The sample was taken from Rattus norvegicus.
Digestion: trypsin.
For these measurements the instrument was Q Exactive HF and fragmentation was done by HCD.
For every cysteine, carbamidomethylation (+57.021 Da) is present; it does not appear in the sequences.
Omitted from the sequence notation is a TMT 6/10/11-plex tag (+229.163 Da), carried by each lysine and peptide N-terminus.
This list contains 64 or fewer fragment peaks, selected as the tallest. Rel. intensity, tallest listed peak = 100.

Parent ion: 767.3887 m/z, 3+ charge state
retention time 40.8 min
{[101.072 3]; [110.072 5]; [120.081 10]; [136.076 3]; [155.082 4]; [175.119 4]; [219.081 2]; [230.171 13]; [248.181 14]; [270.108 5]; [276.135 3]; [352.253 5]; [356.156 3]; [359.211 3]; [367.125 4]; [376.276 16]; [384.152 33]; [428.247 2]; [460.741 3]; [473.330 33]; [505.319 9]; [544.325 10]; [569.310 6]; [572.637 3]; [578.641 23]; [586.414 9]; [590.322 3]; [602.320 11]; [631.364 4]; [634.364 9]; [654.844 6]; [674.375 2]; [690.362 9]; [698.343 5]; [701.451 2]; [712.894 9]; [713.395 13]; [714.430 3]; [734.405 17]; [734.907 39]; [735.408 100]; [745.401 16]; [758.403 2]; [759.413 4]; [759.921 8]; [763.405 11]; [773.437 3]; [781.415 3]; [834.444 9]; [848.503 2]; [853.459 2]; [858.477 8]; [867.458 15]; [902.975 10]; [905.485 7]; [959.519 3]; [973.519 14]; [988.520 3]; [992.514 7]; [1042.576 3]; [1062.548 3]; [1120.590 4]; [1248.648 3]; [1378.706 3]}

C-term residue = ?
Lysine, written K.

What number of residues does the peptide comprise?
Number of residues: 16.

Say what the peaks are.
376.276 (y1 +K); 505.319 (y2 +E); 634.364 (y3 +E); 763.405 (y4 +E); 834.444 (y5 +A); 905.485 (y6 +A); 544.325 (b3 +SNL); 631.364 (b4 +S); 745.401 (b5 +N); 973.519 (b7 +ID); 1120.590 (b8 +F); 1248.648 (b9 +Q); 988.520 (y7-CH4SO); 101.072 (imm(Q)); 120.081 (imm(F)); 230.171 (tag ion)

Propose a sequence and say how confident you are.
SNLSNIDFQM[Oxidation]AAEEEK 99%

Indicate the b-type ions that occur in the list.
b3, b4, b5, b7, b8 and b9.